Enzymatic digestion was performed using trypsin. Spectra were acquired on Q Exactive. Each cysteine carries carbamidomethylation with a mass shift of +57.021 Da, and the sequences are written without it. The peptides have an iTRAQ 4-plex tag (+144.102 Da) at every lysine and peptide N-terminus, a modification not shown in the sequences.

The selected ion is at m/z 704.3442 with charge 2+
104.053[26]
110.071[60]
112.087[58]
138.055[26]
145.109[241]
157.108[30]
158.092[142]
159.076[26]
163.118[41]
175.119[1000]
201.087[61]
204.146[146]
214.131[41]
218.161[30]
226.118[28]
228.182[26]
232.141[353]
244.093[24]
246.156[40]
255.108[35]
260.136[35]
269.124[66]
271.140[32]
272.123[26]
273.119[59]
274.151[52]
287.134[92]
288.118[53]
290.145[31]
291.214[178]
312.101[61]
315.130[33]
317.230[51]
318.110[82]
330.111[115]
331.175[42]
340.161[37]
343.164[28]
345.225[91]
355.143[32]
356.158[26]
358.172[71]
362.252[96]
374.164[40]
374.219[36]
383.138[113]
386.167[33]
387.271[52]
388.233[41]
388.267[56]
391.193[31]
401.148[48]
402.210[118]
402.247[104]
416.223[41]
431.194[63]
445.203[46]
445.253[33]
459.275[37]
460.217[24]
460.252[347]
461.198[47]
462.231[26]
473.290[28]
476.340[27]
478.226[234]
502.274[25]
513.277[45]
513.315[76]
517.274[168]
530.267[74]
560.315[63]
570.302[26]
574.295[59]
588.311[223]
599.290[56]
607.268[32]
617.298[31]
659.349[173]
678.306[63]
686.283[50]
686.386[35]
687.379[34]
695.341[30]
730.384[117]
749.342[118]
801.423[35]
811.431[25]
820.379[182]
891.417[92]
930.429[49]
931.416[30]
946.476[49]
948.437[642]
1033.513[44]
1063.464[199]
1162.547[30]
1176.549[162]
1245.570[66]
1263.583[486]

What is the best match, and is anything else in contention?
SLDGAAAAESTDR, 99%

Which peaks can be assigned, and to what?
imm R-NH3 = 112.087, cleaved tag = 145.109, y1-H2O = 157.108, y1-NH3 = 158.092, y1 = 175.119, internal-AE = 201.087, a1 = 204.146, b1 = 232.141, internal-DGA = 244.093, internal-GAAA = 271.140, internal-AAE = 272.123, y2-NH3 = 273.119, internal-AES = 288.118, y2 = 290.145, internal-DGAA = 315.130, a2 = 317.230, internal-AAAE = 343.164, b2 = 345.225, y3-NH3 = 374.164, y3 = 391.193, y4-H2O = 460.217, b3 = 460.252, y4-NH3 = 461.198, y4 = 478.226, b4 = 517.274, a5 = 560.315, b5-H2O = 570.302, b5 = 588.311, y5 = 607.268, b6 = 659.349, y6 = 678.306, precursor-H2O²⁺ = 695.341, b7 = 730.384, y7 = 749.342, b8 = 801.423, y8 = 820.379, y9 = 891.417, y10-H2O = 930.429, y10-NH3 = 931.416, y10 = 948.437, y11 = 1063.464, y12 = 1176.549